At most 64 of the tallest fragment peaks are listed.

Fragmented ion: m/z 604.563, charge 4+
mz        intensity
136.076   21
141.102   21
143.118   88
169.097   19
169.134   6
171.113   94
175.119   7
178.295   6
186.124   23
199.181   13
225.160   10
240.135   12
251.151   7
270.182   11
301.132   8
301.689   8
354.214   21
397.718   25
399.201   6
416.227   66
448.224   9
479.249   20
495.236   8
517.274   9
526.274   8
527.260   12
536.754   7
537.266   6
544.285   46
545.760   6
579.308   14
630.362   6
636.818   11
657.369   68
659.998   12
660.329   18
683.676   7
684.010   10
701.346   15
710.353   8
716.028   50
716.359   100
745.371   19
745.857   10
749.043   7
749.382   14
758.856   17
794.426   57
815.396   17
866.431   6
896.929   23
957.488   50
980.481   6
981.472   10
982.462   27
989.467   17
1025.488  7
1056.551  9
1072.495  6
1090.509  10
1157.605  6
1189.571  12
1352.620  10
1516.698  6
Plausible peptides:
1) AVVPAK(+57.02)YLDEDTVYHLQPSGR - 85%
2) anything else - 15%
Formula: C108H167N29O34
Theoretical neutral mass: 2414.2230 Da
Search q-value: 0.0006
Organism: Mus musculus
Observed mass: 2414.223 Da
Stretches of unproven order: A1-V2, P18-G20
Ion assignments:
y1	175.119
y4	416.227
y5	544.285
y6	657.369
y7	794.426
y7^2+	397.718
y8	957.488
y8^2+	479.249
y9	1056.551
y10	1157.605
y10^2+	579.308
y11^2+	636.818
y12^2+	701.346
y13	1516.698
y13^2+	758.856
y14^2+	815.396
y15^2+	896.929
y16^3+	659.998
y17^3+	683.676
y18^3+	716.028
y18^4+	537.266
y19^3+	749.043
b2	171.113
b3	270.182
y4-17	399.201
y5-18	526.274
y5-17	527.260
y16-18^2+	980.481
a2	143.118
PA-28 internal	141.102
PA internal	169.097
HL internal	251.151
YH internal	301.132
PAK(+57.02) internal	354.214
PAK(+57.02)Y internal	517.274
PAK(+57.02)YL internal	630.362
immonium Y	136.076
y16^3+ iso1	660.329
y17^3+ iso1	684.010
y18^3+ iso1	716.359
y19^3+ iso1	749.382

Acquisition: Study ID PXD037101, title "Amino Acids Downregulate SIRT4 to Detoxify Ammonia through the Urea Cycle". The sample was obtained from Mus musculus. Sample details: material: liver; extract: carbamyl-lysine peptide immunoenrichment. The proteins underwent trypsin digestion. Fragmentation: HCD; instrument: Orbitrap Fusion Lumos.